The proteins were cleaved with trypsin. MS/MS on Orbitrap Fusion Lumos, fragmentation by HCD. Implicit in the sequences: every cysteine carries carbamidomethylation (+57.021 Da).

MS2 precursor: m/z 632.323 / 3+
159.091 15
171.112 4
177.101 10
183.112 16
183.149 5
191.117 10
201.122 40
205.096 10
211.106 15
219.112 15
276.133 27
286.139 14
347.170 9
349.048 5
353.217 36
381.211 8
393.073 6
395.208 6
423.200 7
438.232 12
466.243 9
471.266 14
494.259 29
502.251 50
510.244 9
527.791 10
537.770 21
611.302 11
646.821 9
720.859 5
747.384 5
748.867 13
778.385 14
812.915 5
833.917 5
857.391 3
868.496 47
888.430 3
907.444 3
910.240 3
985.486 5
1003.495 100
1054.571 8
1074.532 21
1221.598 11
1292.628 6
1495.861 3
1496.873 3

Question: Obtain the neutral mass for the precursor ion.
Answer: In daltons, 1893.947, from (m/z − 1.00728) × 3.

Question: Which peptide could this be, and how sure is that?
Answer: EVGIGFAFAPQFHPSYK [very strong]

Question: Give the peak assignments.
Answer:
int(GI): 171.112
int(GF-28): 177.101
int(FA-28): 191.117
a2: 201.122
int(GF): 205.096
b2-18: 211.106
int(FA): 219.112
int(QF): 276.133
b3: 286.139
b4-18: 381.211
int(GFAF): 423.200
b5-18: 438.232
y4: 494.259
y8^2+: 502.251
int(PQFH): 510.244
y9^2+: 537.770
y10^2+: 611.302
y11^2+: 646.821
y13^2+: 748.867
y6: 778.385
y15^2+: 833.917
y7-18: 888.430
y8-18: 985.486
y8: 1003.495
y9: 1074.532
y10: 1221.598
y11: 1292.628

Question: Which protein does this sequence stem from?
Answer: Anthranilate phosphoribosyltransferase (trpD, A0R048), residues 165 to 181.

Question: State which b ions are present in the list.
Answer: b3.

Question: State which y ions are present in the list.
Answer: y4, y6, y8, y9, y10, y11, y13 and y15.

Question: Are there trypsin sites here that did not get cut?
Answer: No missed sites.